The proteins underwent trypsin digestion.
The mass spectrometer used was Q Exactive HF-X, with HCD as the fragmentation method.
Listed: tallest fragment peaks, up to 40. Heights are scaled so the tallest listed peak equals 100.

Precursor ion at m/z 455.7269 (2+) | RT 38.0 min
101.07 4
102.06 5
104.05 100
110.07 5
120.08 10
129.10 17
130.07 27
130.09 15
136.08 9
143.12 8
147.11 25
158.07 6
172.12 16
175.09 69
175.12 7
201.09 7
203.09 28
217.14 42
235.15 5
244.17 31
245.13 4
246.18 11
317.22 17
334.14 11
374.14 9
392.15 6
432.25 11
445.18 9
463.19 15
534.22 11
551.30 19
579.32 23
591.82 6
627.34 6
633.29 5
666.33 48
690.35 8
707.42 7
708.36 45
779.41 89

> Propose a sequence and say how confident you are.
MAEFDAVK
Estimated confidence: 0.99

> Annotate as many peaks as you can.
104.05 (imm M) | 779.41 (y_7) | 175.09 (a_2) | 708.36 (y_6) | 203.09 (b_2) | 147.11 (y_1) | 579.32 (y_5) | 317.22 (y_3) | 129.10 (y_1-H2O) | 130.09 (y_1-NH3) | 463.19 (int AEFD) | 246.18 (y_2) | 432.25 (y_4) | 334.14 (int FDA) | 120.08 (imm F) | 374.14 (int EFD-H2O) | 690.35 (y_6-H2O) | 201.09 (int AE) | 392.15 (int EFD) | 102.06 (imm E)